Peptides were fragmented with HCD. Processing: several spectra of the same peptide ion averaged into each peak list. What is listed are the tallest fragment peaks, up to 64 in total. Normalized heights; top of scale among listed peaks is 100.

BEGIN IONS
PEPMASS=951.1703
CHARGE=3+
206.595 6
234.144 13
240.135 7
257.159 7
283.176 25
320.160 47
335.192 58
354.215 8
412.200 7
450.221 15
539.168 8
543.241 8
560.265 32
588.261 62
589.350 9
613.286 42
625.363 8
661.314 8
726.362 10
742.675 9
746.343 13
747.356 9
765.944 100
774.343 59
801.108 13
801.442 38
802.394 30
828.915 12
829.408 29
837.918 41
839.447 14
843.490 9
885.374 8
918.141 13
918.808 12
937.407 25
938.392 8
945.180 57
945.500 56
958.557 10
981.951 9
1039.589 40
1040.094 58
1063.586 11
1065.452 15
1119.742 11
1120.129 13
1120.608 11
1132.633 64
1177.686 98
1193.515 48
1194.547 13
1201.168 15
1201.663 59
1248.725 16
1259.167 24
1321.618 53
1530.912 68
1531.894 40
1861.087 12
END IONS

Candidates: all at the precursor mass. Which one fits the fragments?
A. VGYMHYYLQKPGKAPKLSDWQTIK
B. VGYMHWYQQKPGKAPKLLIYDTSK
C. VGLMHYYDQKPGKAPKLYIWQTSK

B, sequence VGYMHWYQQKPGKAPKLLIYDTSK. The number of matched b and y ions is 4 for A, 28 for B and 3 for C.

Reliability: firm, 99%
Identified fragments: 765.944 y14++, 1177.686 y10, 1530.912 y14, 1132.633 y19++, 588.261 b5, 1201.663 b20++, 774.343 b6, 335.192 y3, 1040.094 y18++ isotope, 945.180 precursor-H2O+++, 945.500 precursor-NH3+++, 1321.618 b10, 1193.515 b9, 320.160 b3, 613.286 y5, 837.918 b14++, 1039.589 y18++, 1531.894 y14 isotope, 560.265 a5, 802.394 b13++, 829.408 b14-NH3++, 937.407 b7, 283.176 int KPG, 1259.167 b21++, 1248.725 y11, 1201.168 y20++, 450.221 y4, 1065.452 b8, 839.447 y7, 746.343 a6, 1120.129 b19++, 918.141 y23+++, 234.144 y2, 828.915 b14-H2O++, 1063.586 b18++, 726.362 y6, 747.356 a6 isotope, 589.350 y10++, 354.215 int QKP, 661.314 b10++, 257.159 int QK